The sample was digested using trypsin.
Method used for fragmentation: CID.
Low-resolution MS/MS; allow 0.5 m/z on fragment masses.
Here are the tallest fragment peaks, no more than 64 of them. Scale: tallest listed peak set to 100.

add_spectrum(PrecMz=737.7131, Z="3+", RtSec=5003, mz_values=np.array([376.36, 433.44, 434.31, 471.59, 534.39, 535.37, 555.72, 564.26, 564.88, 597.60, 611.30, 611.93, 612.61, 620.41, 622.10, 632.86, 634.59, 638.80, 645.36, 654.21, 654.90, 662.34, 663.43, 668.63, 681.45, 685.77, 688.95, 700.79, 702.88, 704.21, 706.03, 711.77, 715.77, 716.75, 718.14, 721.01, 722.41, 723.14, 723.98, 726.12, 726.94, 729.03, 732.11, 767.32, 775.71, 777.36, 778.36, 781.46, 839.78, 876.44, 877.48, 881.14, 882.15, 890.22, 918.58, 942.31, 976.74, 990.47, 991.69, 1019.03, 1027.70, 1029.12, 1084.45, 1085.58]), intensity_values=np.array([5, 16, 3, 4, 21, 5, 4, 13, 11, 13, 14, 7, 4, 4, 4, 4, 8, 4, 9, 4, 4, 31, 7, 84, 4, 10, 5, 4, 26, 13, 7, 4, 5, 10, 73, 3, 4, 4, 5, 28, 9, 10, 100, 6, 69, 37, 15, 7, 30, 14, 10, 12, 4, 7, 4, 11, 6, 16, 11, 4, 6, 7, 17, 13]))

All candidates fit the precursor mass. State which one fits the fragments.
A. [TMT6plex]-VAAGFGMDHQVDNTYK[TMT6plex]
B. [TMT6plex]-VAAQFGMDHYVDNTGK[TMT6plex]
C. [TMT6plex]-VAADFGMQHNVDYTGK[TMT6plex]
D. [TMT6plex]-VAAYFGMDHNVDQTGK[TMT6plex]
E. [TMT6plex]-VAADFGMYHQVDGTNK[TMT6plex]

Result: D, [TMT6plex]-VAAYFGMDHNVDQTGK[TMT6plex]. b and y ions matched in the spectrum: 7 for A, 8 for B, 11 for C, 22 for D and 10 for E.

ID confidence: 0.99
Annotated peaks:
376.36 → y1
662.34 → y4
777.36 → y5
876.44 → y6
990.47 → y7
564.26 → y8++
715.77 → y11++
942.31 → y15++
781.46 → b5
1084.45 → b8
611.30 → b9++
668.63 → b10++
718.14 → b11++
775.71 → b12++
839.78 → b13++
918.58 → b15++
645.36 → y4-NH3
663.43 → y4 M+1
778.36 → y5 M+1
1085.58 → b8 M+1